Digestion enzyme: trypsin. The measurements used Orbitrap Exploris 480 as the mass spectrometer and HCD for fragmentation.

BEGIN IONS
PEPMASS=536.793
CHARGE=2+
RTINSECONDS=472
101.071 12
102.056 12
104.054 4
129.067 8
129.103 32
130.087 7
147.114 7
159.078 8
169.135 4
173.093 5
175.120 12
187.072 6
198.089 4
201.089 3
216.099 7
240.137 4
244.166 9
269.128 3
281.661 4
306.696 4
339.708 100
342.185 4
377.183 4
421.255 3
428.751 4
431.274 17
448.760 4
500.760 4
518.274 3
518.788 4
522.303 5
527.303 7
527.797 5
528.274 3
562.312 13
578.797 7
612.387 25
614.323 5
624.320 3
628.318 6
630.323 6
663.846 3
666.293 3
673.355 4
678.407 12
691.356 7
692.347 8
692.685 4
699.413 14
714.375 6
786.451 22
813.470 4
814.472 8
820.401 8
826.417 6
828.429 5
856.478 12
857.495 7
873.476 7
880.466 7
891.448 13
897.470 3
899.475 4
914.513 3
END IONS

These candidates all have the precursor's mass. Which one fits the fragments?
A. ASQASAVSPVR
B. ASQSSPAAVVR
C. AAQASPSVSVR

Select B (ASQSSPAAVVR).

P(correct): 99%
Annotation: y1 175.120 | y6 612.387 | y6 2+ 306.696 | y7 699.413 | y8 786.451 | y9 914.513 | b2 159.078 | y9-H2O 2+ 448.760 | b3-H2O 269.128 | b10-H2O 880.466 | p-H2O 2+ 527.797 | p-NH3 2+ 528.274 | imm. Q 101.071